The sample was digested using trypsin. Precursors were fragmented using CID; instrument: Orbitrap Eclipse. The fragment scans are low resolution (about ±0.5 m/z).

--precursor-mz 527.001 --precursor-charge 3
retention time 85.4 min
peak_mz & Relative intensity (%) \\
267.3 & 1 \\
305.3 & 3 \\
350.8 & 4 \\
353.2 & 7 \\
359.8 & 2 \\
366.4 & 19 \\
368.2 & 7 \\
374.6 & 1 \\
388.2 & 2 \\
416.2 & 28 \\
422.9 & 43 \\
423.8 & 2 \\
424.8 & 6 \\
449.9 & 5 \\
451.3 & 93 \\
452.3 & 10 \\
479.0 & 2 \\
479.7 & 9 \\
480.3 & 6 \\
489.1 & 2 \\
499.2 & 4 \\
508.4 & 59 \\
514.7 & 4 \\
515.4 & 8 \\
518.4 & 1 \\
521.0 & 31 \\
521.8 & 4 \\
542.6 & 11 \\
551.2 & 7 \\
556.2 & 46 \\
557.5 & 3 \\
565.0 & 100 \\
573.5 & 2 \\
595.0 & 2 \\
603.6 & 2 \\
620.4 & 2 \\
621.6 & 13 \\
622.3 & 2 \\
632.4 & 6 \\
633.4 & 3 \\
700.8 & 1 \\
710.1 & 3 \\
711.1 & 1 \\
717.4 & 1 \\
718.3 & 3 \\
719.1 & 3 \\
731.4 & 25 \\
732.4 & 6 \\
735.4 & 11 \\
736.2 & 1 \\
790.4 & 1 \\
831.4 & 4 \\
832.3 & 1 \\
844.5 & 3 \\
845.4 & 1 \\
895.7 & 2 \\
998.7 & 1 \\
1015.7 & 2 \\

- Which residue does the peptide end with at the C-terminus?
  K (lysine).

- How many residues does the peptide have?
  9 residues.

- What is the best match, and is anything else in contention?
  (tmtpro)-PMVVINGLK(tmtpro) (prob. 99%)

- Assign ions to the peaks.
  366.4 → b4^2
368.2 → y4^2
416.2 → y5-17^2 or y5-18^2
422.9 → b5^2
424.8 → y5^2
451.3 → y1
452.3 → y1+i
479.7 → b6^2
508.4 → b7^2
515.4 → b2-18 or y7-17^2
521.0 → precursor-18^3
565.0 → b8^2
621.6 → y3
632.4 → b3
633.4 → b3+i
731.4 → b4
732.4 → b4+i
735.4 → y4
736.2 → y4+i
844.5 → b5
845.4 → b5+i